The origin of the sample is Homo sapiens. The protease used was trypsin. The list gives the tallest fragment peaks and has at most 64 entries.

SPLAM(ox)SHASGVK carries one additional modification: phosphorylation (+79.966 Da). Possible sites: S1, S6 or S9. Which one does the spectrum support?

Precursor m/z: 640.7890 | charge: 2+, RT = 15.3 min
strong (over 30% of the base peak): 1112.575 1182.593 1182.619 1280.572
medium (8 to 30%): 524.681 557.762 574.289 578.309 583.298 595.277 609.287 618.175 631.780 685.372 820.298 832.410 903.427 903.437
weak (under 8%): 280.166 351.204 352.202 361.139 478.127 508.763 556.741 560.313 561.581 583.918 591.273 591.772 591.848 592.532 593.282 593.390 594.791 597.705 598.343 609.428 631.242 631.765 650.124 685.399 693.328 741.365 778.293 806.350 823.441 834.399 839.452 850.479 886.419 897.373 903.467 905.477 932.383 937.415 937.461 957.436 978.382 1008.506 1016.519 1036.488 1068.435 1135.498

The site is S1, and the peptide is written S(ph)PLAM(ox)SHASGVK. For y7+ at 685.372, y8+ at 832.410 and y9+ at 903.437, S1 gives a match and placement on S6 gives none. Agreement with b7+ at 820.298, y8+ at 832.410 and y9+ at 903.437 is found for S1 but not for S9.

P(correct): 99%
Assignments: {"b3-H3PO4+": 280.17, "b4-H3PO4+": 351.20, "y10++": 508.76, "y6+": 598.34, "precursor-H2O++": 631.78, "y7+": 685.37, "b7+": 820.30, "y8+": 832.41, "y9-NH3+": 886.42, "y9+": 903.44, "b10-H3PO4+": 937.42, "b9+": 978.38, "y10+": 1016.52, "b11-H3PO4+": 1036.49, "precursor+": 1280.57}